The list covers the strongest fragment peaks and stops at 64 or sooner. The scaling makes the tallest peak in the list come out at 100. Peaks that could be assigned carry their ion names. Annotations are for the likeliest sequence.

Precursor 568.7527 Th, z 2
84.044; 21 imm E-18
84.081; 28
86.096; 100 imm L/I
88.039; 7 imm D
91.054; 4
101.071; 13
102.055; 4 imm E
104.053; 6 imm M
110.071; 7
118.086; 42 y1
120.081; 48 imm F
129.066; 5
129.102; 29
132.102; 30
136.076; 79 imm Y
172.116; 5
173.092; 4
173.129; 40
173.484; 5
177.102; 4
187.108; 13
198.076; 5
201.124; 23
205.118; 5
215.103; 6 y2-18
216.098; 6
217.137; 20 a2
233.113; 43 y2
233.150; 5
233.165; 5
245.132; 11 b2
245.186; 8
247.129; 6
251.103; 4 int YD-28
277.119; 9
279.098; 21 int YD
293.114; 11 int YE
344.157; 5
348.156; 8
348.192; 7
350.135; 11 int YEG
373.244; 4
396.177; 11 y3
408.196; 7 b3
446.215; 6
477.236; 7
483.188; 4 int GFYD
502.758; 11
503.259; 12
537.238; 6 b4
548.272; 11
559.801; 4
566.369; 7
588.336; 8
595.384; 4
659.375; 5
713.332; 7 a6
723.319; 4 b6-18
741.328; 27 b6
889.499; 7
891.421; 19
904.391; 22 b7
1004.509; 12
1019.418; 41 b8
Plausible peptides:
- MLYEGFYDV: 0.99
Mods: none
Chemical formula: C54H73N9O16S
Theoretical neutral mass: 1135.4896 Da
Taxon: Homo sapiens
Observed mass: 1135.491 Da
Probable second peptide in the scan: SLFEASQQLL/2 at m/z 568.30, with 132.10 [y1], 201.12 [b2], 245.19 [y2], 348.19 [b3], 373.24 [y3], 477.24 [b4], 548.27 [b5], 588.34 [y5], 659.38 [y6], 891.42 [b8], 1004.51 [b9]

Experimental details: The sample is from Homo sapiens. Sample details: run type: fraction series; strain: SK-N-MC expressing HLA-A*02:01; material: cells; health: Ewing sarcoma; treatment: interferon gamma; dose: 100 IU/mL; time: 24 h; extract: HLA class I peptides (bb7.2 immunoprecipitation); fraction: 8. Proteolytic digestion was not part of the sample preparation. Fragmentation was carried out by HCD, with Orbitrap Fusion as the instrument.